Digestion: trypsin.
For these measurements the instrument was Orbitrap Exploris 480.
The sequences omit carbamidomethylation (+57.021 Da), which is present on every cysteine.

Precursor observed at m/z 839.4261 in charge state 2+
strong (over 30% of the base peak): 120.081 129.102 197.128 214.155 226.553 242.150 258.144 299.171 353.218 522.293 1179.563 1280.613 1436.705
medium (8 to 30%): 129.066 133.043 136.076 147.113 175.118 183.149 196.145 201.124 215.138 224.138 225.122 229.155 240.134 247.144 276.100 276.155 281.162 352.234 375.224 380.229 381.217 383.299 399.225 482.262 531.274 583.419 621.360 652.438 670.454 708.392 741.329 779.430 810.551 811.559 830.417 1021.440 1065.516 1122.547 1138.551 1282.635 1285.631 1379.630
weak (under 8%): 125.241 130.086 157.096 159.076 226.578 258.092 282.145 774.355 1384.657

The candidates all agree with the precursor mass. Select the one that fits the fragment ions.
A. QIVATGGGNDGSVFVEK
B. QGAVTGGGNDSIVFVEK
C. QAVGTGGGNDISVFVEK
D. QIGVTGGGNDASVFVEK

D
Matched b and y ions stand at 8 for A, 5 for B, 7 for C and 14 for D.

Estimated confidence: very high
Ion assignments: 120.081 [immonium F]; 129.102 [y1-H2O]; 130.086 [y1-NH3]; 147.113 [y1]; 157.096 [internal GV]; 159.076 [internal TG]; 201.124 [internal VT]; 214.155 [a2]; 224.138 [b2-H2O]; 225.122 [b2-NH3]; 242.150 [b2]; 247.144 [internal VF]; 258.144 [y2-H2O]; 276.155 [y2]; 281.162 [b3-H2O]; 282.145 [b3-NH3]; 299.171 [b3]; 375.224 [y3]; 380.229 [b4-H2O]; 381.217 [b4-NH3]; 482.262 [b5-NH3]; 522.293 [y4]; 621.360 [y5]; 708.392 [y6]; 779.430 [y7]; 830.417 [parent-H2O²⁺]; 1065.516 [y10]; 1122.547 [y11]; 1138.551 [b13-H2O]; 1179.563 [y12]; 1280.613 [y13]; 1436.705 [y15]